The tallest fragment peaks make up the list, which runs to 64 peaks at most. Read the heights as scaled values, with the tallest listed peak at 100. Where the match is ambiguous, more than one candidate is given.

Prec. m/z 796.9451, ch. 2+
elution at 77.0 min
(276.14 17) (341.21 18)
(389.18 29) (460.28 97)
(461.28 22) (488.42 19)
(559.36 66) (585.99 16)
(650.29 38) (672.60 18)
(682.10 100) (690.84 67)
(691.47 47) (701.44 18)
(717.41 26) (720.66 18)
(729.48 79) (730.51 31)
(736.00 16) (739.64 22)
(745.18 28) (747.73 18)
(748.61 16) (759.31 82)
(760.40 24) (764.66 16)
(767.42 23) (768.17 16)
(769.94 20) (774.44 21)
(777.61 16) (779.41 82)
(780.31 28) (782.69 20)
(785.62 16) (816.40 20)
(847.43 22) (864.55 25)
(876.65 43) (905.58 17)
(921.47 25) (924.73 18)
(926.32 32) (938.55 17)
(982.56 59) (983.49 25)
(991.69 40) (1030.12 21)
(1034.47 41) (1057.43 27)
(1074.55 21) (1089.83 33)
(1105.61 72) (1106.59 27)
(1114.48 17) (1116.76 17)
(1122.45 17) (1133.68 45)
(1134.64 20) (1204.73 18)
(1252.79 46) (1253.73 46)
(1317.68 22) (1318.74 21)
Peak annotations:
* 276.14 = y2+
* 389.18 = y3+
* 460.28 = y4+
* 559.36 = y5+
* 672.60 = y6+
* 729.48 = y7+
* 876.65 = y8+
* 991.69 = y9+
* 1105.61 = y10+
* 1252.79 = y11+
* 690.84 = y12++
* 747.73 = y13++
* 341.21 = b3+
* 488.42 = b4+
* 717.41 = b6+
* 864.55 = b7+
* 921.47 = b8+
* 1034.47 = b9+
* 1133.68 = b10+
* 1204.73 = b11+
* 1317.68 = b12+
* 847.43 = b7-NH3+
* 461.28 = y4+ 13C
* 730.51 = y7+ 13C
* 1106.59 = y10+ 13C
* 1134.64 = b10+ 13C
* 1318.74 = b12+ 13C
Potential peptides:
- VLQFNDFGLVAITR (confidence 0.99)
PTMs: none | Chemical formula: C74H117N19O20 | Monoisotopic mass: 1591.8722 Da | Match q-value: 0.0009 | Source protein: Ribonuclease G (HDF16_000837, A0A7W7ZA74) | Protein positions: 1189-1202 | Neutral mass: 1591.876 Da

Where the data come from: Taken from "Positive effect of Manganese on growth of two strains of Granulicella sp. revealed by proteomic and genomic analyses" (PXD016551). Sample source (organism): Granulicella sp. Cells bead-beaten in TE buffer, cytosolic proteins separated by SDS-PAGE, lanes cut into 10 slices, in-gel trypsin digestion; EASY-nLC II 76 min gradient, LTQ Orbitrap Velos, data-dependent top-20 CID, positive mode. Experimental condition: strain: WH15; genome: CP042596; material: cells (cytosolic protein extract); time: day 4 of growth; medium: PSYL5 medium. The proteins were cleaved with trypsin. Acquisition: CID on LTQ Orbitrap Velos. Fragment tolerance: 0.5 m/z.